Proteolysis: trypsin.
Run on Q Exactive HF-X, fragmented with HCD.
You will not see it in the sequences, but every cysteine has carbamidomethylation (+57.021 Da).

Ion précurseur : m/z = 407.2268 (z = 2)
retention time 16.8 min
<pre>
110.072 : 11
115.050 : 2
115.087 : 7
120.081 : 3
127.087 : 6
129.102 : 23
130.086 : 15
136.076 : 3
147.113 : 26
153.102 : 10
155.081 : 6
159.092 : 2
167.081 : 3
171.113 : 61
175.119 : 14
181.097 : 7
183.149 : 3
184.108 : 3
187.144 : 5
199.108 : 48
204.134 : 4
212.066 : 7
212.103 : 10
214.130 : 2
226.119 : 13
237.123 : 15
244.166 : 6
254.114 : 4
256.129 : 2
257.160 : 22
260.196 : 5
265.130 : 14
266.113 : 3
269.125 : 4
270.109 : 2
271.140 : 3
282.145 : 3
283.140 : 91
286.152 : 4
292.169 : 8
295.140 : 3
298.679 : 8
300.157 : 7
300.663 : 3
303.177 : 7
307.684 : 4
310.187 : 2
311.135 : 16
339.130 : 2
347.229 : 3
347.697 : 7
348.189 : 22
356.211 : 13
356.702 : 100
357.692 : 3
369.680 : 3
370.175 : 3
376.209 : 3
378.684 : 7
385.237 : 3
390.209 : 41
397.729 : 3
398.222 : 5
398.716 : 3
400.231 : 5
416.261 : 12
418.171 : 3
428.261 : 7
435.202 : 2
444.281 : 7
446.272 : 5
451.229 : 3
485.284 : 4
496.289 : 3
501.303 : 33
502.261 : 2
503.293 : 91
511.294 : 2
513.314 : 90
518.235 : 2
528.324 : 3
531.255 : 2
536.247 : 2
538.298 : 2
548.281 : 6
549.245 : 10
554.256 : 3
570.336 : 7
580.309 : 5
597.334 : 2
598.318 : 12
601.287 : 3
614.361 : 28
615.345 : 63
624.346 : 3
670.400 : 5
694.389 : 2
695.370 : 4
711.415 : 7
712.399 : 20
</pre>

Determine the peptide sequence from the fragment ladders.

With m/z 407.2268 and charge 2+, the precursor has a neutral mass of 812.439 Da.

For the y series, read from the C-terminus and start from water plus a proton (19.018):
y1 147.113: +128.095 = K
y2 260.196: +113.083 = L/I
y3 347.229: +87.033 = S
y4 444.281: +97.052 = P
y5 501.303: +57.022 = G
y6 615.345: +114.042 = N
y7 712.399: +97.054 = P
From the final y ion to the whole peptide (MH+): 101.05 = T

With a proton (1.007) as the starting point, the b ladder from the N-terminus reads:
b2 199.108: +198.101 = a gap that could be P + T
b4 370.175: +171.067 = a gap that could be G + N
b6 554.256: +184.081 = a gap that could be P + S
Subtract the last b ion from the whole peptide (MH+, less water): 241.18 = a gap that could be K + L/I

TPNGPSIK, calculated mass 812.439 Da, is the peptide that was matched. The mass differences alone cannot distinguish L from I.

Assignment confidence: 0.99
Matched peaks:
m/z 129.102: y1-H2O
m/z 130.086: y1-NH3
m/z 147.113: y1
m/z 171.113: a2
m/z 181.097: b2-H2O
m/z 199.108: b2
m/z 214.130: y4-NH3^2
m/z 260.196: y2
m/z 269.125: internal PNG
m/z 295.140: b3-H2O
m/z 347.229: y3
m/z 347.697: y7-H2O^2
m/z 348.189: y7-NH3^2
m/z 356.702: y7^2
m/z 370.175: b4
m/z 398.222: p-H2O^2
m/z 398.716: p-NH3^2
m/z 444.281: y4
m/z 501.303: y5
m/z 536.247: b6-H2O
m/z 554.256: b6
m/z 597.334: y6-H2O
m/z 598.318: y6-NH3
m/z 615.345: y6
m/z 694.389: y7-H2O
m/z 695.370: y7-NH3
m/z 712.399: y7
Apparently also in the isolation window: TPTPIQR [z=2] - y1 175.119, b3 300.157, y2 303.177, y3 416.261, y4 513.314, y5 614.361, y6 711.415